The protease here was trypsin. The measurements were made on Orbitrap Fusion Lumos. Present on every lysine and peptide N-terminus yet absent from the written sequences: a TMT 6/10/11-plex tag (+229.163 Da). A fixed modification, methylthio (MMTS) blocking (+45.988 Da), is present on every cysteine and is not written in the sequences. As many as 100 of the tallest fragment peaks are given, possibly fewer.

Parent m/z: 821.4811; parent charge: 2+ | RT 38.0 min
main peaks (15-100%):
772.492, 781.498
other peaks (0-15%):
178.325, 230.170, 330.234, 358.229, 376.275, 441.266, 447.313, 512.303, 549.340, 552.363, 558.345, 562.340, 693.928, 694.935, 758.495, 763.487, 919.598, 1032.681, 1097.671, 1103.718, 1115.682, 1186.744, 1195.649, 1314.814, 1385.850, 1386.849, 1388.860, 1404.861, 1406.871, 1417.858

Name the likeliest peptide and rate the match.
1. GAT[Phospho]AIKDAK	0.99

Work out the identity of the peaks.
376.275,y(1)
447.313,y(2)
562.340,y(3)
919.598,y(4)
1032.681,y(5)
1103.718,y(6)
552.363,y(6)^2
358.229,b(2)
1195.649,b(7)
441.266,b(3)-H3PO4
512.303,b(4)-H3PO4
1097.671,b(7)-H3PO4
549.340,b(7)-H3PO4^2
330.234,a(2)
772.492,precursor-H3PO4^2
230.170,cleaved tag

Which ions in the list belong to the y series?
y1, y2, y3, y4, y5 and y6.

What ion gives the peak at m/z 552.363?
m/z 552.363 corresponds to y(6)^2, i.e. the last 6 residues (AIKDAK), charge 2+.